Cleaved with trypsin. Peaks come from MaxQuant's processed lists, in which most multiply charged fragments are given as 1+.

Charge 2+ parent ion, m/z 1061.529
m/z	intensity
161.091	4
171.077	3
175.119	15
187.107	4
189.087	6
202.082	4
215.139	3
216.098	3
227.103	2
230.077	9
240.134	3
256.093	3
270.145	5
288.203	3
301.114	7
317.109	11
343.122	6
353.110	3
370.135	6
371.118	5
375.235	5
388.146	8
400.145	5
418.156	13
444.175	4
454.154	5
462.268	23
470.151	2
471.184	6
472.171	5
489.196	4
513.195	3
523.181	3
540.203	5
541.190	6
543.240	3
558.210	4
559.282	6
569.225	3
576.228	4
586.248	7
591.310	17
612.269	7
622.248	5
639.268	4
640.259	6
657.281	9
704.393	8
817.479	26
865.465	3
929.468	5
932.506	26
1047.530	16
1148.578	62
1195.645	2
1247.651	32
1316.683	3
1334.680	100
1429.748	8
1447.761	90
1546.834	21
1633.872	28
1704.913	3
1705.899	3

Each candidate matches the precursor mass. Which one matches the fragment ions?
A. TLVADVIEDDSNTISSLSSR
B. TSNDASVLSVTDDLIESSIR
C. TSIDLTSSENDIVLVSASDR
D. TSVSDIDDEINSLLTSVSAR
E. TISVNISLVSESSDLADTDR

Best fit: B
Counting the matched b and y ions gives 3 for A, 20 for B, 3 for C, 2 for D and 2 for E.

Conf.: very high
Fragment assignments: 175.119 = y1; 288.203 = y2; 375.235 = y3; 462.268 = y4; 591.310 = y5; 704.393 = y6; 817.479 = y7; 932.506 = y8; 1047.530 = y9; 1148.578 = y10; 1247.651 = y11; 1334.680 = y12; 1447.761 = y13; 1546.834 = y14; 1633.872 = y15; 1704.913 = y16; 189.087 = b2; 418.156 = b4; 489.196 = b5; 576.228 = b6; 1316.683 = y12-18; 1429.748 = y13-18; 171.077 = b2-18; 400.145 = b4-18; 471.184 = b5-18; 472.171 = b5-17; 558.210 = b6-18; 657.281 = b7-18; 161.091 = a2; 187.107 = int SV; 202.082 = int SN; 230.077 = int ND; 301.114 = int NDA; 317.109 = int SND; 388.146 = int SNDA; 1705.899 = y16 13C